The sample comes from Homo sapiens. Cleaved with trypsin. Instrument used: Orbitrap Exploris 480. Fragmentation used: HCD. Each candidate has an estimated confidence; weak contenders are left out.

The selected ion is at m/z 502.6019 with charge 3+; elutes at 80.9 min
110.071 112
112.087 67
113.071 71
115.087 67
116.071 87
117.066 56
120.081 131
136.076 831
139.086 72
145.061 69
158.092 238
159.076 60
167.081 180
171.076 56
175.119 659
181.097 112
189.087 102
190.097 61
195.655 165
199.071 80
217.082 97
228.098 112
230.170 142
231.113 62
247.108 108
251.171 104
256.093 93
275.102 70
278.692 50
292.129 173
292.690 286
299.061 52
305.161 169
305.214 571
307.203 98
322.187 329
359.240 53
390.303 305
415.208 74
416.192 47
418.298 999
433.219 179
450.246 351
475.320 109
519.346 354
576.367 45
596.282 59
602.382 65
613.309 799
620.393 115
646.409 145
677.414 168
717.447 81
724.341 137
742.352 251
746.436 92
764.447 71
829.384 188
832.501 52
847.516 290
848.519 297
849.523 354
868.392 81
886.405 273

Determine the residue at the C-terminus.
That is arginine (R).

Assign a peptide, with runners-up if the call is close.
{"[TMTpro]-LTTGSEYQFR": "99%"}

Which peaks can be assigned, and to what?
immonium R-NH3 at 112.087, GS-CO internal at 117.066, immonium F at 120.081, immonium Y at 136.076, GS internal at 145.061, y1-NH3 at 158.092, TG internal at 159.076, y1 at 175.119, SE-CO internal at 189.087, SE-H2O internal at 199.071, SE internal at 217.082, YQ internal at 292.129, y2-NH3 at 305.161, tag ion at 305.214, y2 at 322.187, a1 at 390.303, b1 at 418.298, y3-NH3 at 433.219, y3 at 450.246, b2 at 519.346, y4-NH3 at 596.282, b3-H2O at 602.382, y4 at 613.309, b3 at 620.393, b4 at 677.414, y5-H2O at 724.341, y5 at 742.352, b5-H2O at 746.436, b5 at 764.447, y6 at 829.384, y7-H2O at 868.392, y7 at 886.405

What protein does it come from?
Titin (TTN, Q8WZ42), residues 26478 to 26487.